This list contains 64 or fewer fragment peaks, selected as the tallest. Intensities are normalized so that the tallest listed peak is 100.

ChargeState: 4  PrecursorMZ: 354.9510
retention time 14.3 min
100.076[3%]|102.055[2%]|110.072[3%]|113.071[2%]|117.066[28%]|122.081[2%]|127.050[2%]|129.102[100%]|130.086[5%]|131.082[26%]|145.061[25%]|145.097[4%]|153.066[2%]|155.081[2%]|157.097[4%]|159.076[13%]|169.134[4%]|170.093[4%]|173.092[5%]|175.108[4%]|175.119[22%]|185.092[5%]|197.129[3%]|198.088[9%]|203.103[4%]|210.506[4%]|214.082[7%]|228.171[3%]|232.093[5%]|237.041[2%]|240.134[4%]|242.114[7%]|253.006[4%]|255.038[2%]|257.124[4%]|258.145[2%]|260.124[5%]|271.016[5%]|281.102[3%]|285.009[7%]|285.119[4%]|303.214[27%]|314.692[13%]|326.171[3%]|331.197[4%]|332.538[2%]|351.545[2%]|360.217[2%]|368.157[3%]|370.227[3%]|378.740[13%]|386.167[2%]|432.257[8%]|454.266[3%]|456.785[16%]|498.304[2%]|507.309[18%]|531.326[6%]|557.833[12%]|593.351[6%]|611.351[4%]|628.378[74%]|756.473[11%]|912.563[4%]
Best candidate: SGSATTGVKPVEKR - secure, 99%
Mods: none
Molecular formula: C59H105N19O21
Theoretical neutral mass: 1415.7732 Da
Precursor error: +1.2 ppm
Intensity explained: 88%
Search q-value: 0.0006
Order taken from the database: S1-G2, G7-V8
Assigned peaks:
| m/z | ion |
|---|---|
| 175.119 | y1 |
| 303.214 | y2 |
| 432.257 | y3 |
| 531.326 | y4 |
| 628.378 | y5 |
| 314.692 | y5²⁺ |
| 756.473 | y6 |
| 378.740 | y6²⁺ |
| 912.563 | y8 |
| 456.785 | y8²⁺ |
| 507.309 | y9²⁺ |
| 557.833 | y10²⁺ |
| 593.351 | y11²⁺ |
| 145.061 | b2 |
| 232.093 | b3 |
| 611.351 | y5-NH3 |
| 370.227 | y6-NH3²⁺ |
| 498.304 | y9-H2O²⁺ |
| 127.050 | b2-H2O |
| 214.082 | b3-H2O |
| 285.119 | b4-H2O |
| 386.167 | b5-H2O |
| 117.066 | a2 |
| 129.102 | int. GV-CO |
| 131.082 | int. SA-CO |
| 145.097 | int. AT-CO |
| 155.081 | int. AT-H2O |
| 157.097 | int. GV |
| 159.076 | int. SA |
| 169.134 | int. PV-CO |
| 173.092 | int. AT |
| 175.108 | int. TT-CO |
| 185.092 | int. TT-H2O |
| 197.129 | int. PV |
| 203.103 | int. TT |
| 228.171 | int. VK |
| 240.134 | int. EK-H2O |
| 242.114 | int. SAT-H2O |
| 258.145 | int. EK |
| 260.124 | int. SAT |
| 326.171 | int. PVE |
| 454.266 | int. KPVE |
| 102.055 | immonium E |

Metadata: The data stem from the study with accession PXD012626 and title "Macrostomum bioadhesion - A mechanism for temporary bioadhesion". The sample was obtained from Macrostomum lignano. Conditions of this sample: strain: DV1. Proteins were digested with trypsin. MS2 spectra: HCD, acquired on Q Exactive.